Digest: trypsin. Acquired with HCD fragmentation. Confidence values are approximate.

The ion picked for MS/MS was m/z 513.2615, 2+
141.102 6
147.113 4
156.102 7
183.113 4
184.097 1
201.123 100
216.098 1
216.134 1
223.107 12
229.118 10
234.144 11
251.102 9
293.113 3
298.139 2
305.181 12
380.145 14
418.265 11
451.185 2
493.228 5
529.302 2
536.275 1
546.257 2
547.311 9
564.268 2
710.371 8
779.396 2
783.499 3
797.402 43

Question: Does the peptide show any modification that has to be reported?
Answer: Nope.

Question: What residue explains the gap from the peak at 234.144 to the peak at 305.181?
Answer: The gap equals 71.037 and corresponds to alanine (A), which has a residue mass of 71.037.

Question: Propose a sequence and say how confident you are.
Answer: {"DISYELASK": 0.99}

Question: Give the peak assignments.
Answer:
a2: 201.123
y7: 797.402
internal SYE: 380.145
y3: 305.181
internal SY-28: 223.107
y4: 418.265
y2: 234.144
b2: 229.118
internal SY: 251.102
y5: 547.311
y6: 710.371
internal ISYE: 493.228
y1: 147.113
internal YE: 293.113
y7-18: 779.396
b3-18: 298.139
y5-18: 529.302
y2-18: 216.134